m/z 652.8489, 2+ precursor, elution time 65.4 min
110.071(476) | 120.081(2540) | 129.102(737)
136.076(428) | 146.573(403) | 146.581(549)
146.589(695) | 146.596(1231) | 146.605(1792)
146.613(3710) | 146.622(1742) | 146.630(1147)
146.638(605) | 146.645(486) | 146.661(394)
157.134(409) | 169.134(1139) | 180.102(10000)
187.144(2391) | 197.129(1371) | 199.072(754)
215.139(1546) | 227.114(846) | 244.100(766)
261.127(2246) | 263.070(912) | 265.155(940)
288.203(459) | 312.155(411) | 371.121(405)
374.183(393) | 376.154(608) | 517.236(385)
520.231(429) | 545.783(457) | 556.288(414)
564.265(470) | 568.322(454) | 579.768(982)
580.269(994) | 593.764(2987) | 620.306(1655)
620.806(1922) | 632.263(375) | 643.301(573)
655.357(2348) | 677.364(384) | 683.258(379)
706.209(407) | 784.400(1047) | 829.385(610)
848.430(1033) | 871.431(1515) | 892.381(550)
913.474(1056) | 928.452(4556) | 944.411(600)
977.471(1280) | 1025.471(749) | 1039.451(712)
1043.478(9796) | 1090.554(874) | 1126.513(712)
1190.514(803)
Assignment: TLIENGEM(ox)IRI - good
Precursor error: +2.0 ppm
Explained intensity: 13%
Bonds covered: 5 of 10
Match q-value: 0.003
Protein match: Nucleoporin-62 C-terminal-like protein (NUP62CL, Q9H1M0)
Residues: 108-118
Protein's organism: Homo sapiens
Observed mass: 1303.683 Da
Peak identities:
110.071(476) ? | 120.081(2540) ? | 129.102(737) ?
136.076(428) ? | 146.573(403) ? | 146.581(549) ?
146.589(695) ? | 146.596(1231) ? | 146.605(1792) ?
146.613(3710) ? | 146.622(1742) ? | 146.630(1147) ?
146.638(605) ? | 146.645(486) ? | 146.661(394) ?
157.134(409) ? | 169.134(1139) ? | 180.102(10000) ?
187.144(2391) a2 | 197.129(1371) b2-H2O | 199.072(754) ?
215.139(1546) b2 | 227.114(846) ? | 244.100(766) ?
261.127(2246) ? | 263.070(912) ? | 265.155(940) ?
288.203(459) y2 | 312.155(411) ? | 371.121(405) ?
374.183(393) ? | 376.154(608) ? | 517.236(385) ?
520.231(429) ? | 545.783(457) y9 2+ | 556.288(414) ?
564.265(470) ? | 568.322(454) ? | 579.768(982) ?
580.269(994) ? | 593.764(2987) ? | 620.306(1655) ?
620.806(1922) ? | 632.263(375) ? | 643.301(573) ?
655.357(2348) ? | 677.364(384) y5 | 683.258(379) ?
706.209(407) ? | 784.400(1047) ? | 829.385(610) ?
848.430(1033) y7 | 871.431(1515) ? | 892.381(550) ?
913.474(1056) y8-CH4SO | 928.452(4556) ? | 944.411(600) ?
977.471(1280) y8 | 1025.471(749) ? | 1039.451(712) ?
1043.478(9796) ? | 1090.554(874) y9 | 1126.513(712) ?
1190.514(803) ?

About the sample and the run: In terms of species, the sample is from Homo sapiens. Recorded for this sample: run type: fraction series; strain: SK-N-MC expressing HLA-A*02:01; material: cells; health: Ewing sarcoma; treatment: interferon gamma; dose: 100 IU/mL; time: 24 h; extract: HLA class I peptides (bb7.2 immunoprecipitation); fraction: 5. The analysis was done without digesting the sample with a protease. Which instrument and fragmentation? Orbitrap Fusion and HCD.